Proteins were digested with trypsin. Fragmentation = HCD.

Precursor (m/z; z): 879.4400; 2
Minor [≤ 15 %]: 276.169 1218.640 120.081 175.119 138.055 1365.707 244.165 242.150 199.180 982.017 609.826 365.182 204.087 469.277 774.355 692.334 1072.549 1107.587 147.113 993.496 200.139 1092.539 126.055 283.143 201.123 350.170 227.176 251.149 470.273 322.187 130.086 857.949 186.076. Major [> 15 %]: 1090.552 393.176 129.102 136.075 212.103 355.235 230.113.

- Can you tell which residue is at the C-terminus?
  R (arginine).

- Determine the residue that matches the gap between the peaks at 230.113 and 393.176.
  For a gap of 163.063, the match is tyrosine (Y), with residue mass 163.063.

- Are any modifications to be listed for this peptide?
  Yes. Modification(s): carbamylation on the N-terminus.

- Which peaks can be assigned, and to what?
  Imm-F (120.08); Imm-Y (136.08); y1+ (175.12); SL internal (201.12); b2-H2O+ (212.10); b2+ (230.11); FK internal (276.17); y2+ (322.19); a3+ (365.18); b3+ (393.18); y11++ (609.83); y6+ (692.33); y9+ (993.50); y10+ (1090.55); y11+ (1218.64); y12+ (1365.71)

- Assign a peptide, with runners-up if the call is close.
  [+43.0058]-SVYFKPSLTPSGEFR (prob. 0.99)

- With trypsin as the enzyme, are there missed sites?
  No missed cleavages.

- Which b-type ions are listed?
  b2 and b3.

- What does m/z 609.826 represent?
  That peak, m/z 609.826, is y11++: the last 11 residues (KPSLTPSGEFR), charge 2+.

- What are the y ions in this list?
  y1, y2, y6, y9, y10, y11 and y12.